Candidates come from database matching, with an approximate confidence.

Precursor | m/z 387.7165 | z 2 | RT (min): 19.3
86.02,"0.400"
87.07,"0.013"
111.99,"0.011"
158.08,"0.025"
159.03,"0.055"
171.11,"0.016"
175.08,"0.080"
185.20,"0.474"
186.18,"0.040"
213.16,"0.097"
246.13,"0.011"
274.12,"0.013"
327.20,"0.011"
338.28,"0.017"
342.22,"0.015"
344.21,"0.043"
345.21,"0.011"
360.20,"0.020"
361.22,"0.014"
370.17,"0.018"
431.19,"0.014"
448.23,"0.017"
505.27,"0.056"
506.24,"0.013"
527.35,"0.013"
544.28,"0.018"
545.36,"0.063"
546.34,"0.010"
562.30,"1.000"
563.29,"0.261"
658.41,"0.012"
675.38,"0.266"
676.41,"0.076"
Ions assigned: y1 +R (175.08), y4 +GSW (505.27), y5 +G (562.30), y6 +L (675.38), b2 +VL (213.16), y1-17 (158.08), y2-17 (344.21), y5-17 (545.36), a2 (185.20), immonium L/I (86.02), immonium W (159.03), y4+i (506.24), y5-17+i (546.34), y5+i (563.29), y6+i (676.41)
Possible peptides:
1. VLGGSWR - 99%
Mods: none
Elemental formula: C35H55N11O9
Bonds covered: 4 of 6
Protein match: Large ribosomal subunit protein uL14 (rplN, B8I7Y9)
Observed mass: 773.418 Da
Stretches of unproven order: G4-W6

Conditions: The sample: organism: Ruminiclostridium cellulolyticum + Desulfovibrio vulgaris + Methanospirillum hungatei + Methanosaeta concilii; strain: H10 + Hildenborough + JF-1 + GP6; material: cells (quad-culture cell pellet); medium: modified VM medium with 10 g/L cellulose. Protease used: trypsin. Setup: LTQ Orbitrap Elite, HCD. Fragment tolerance: 0.5 m/z.